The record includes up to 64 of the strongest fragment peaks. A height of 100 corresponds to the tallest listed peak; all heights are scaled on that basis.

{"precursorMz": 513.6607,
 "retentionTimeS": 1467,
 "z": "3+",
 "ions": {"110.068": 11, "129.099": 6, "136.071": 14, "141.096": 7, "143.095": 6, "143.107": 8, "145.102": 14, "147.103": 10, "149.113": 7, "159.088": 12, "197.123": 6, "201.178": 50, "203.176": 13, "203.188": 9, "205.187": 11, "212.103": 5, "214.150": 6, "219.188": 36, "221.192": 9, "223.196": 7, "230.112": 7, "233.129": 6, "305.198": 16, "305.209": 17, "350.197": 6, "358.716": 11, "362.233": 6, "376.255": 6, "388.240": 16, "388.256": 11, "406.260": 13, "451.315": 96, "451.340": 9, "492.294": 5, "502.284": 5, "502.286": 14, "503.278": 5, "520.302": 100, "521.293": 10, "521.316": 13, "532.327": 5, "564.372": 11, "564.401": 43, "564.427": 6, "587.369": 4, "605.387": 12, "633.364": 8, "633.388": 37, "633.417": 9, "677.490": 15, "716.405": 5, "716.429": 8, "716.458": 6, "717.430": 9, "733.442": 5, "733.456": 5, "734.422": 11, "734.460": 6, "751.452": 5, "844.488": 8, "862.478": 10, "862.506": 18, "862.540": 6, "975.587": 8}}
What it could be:
* (itraq8)-TNLTQLIK(itraq8) - 99%
Modifications: an iTRAQ 8-plex tag on the N-terminus and an iTRAQ 8-plex tag on K8; Chemical formula: C55[13C]14H123N17[15N]2O19; Calculated mass: 1537.9653 Da; Intensity explained: 46%; Precursor neutral mass: 1537.960 Da; Stretches of unproven order: none
Interpreted peaks:
mz,ion
520.302,b2
451.315,y1
564.401,y2
633.388,b3
862.506,b5
677.490,y3
502.286,b2-H2O
406.260,b1
605.387,a3
734.422,b4
716.429,b4-H2O
975.587,b6
844.488,b5-H2O
230.112,int. TQ
212.103,int. TQ-H2O
503.278,b2-NH3

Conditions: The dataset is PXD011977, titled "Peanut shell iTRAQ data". The sample was sourced from Arachis hypogaea. Recorded for this sample: run type: fraction series; material: shell; extract: high-pH reversed-phase peptide fraction; itraq channels: mixed treatment conditions. The peptides result from digestion with trypsin. The mass spectrometer used for acquisition was TripleTOF 5600.